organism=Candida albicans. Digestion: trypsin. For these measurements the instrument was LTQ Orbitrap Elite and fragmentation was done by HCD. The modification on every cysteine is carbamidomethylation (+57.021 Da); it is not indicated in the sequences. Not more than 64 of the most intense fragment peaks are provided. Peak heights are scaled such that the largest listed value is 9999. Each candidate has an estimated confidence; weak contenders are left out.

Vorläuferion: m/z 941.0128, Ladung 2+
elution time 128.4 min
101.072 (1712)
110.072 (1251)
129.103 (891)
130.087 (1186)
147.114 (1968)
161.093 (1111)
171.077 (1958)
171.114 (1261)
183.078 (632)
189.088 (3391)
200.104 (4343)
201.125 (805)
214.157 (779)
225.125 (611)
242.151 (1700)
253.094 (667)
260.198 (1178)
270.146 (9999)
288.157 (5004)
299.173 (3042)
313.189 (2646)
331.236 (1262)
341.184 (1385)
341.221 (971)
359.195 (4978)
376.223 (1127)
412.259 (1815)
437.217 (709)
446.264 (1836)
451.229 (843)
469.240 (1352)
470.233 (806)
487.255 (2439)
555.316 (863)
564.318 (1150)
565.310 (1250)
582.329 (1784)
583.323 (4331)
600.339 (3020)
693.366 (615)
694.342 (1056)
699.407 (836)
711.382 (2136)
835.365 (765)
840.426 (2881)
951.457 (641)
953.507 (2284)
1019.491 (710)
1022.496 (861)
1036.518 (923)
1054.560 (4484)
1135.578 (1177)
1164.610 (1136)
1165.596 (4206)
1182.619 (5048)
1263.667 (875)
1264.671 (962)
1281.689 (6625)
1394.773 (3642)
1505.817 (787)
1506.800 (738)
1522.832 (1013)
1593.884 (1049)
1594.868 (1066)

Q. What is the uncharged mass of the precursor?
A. 1880.011 Da, i.e. (m/z − 1.00728) × 2.

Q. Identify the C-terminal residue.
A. Lysine, K.

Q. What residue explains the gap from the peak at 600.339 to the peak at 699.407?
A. Subtraction gives 99.068, which matches the residue mass of valine (V) (99.068).

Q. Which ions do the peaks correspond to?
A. 147.114 (y1), 260.198 (y2), 331.236 (y3), 446.264 (y4), 583.323 (y5), 711.382 (y6), 840.426 (y7), 953.507 (y8), 1054.560 (y9), 1182.619 (y10), 1281.689 (y11), 1394.773 (y12), 1522.832 (y13), 189.088 (b2), 288.157 (b3), 359.195 (b4), 487.255 (b5), 600.339 (b6), 699.407 (b7), 129.103 (y1-H2O), 130.087 (y1-NH3), 565.310 (y5-H2O), 693.366 (y6-H2O), 1164.610 (y10-H2O), 1165.596 (y10-NH3), 1263.667 (y11-H2O), 1264.671 (y11-NH3), 1505.817 (y13-NH3), 171.077 (b2-H2O), 270.146 (b3-H2O), 341.184 (b4-H2O), 469.240 (b5-H2O), 582.329 (b6-H2O), 161.093 (a2), 171.114 (int VA), 200.104 (int AQ), 201.125 (int TV), 214.157 (int QL-CO), 242.151 (int QL), 253.094 (int HD), 299.173 (int VAQ), 313.189 (int AQL), 341.221 (int QLV), 412.259 (int VAQL), 437.217 (int HDAL), 101.072 (Q immonium), 110.072 (H immonium)

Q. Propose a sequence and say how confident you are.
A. STVAQLVQTLEQHDALK
Assignment confidence: very strong, 99%

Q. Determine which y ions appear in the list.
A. y1, y2, y3, y4, y5, y6, y7, y8, y9, y10, y11, y12 and y13.

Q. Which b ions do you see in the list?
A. b2, b3, b4, b5, b6 and b7.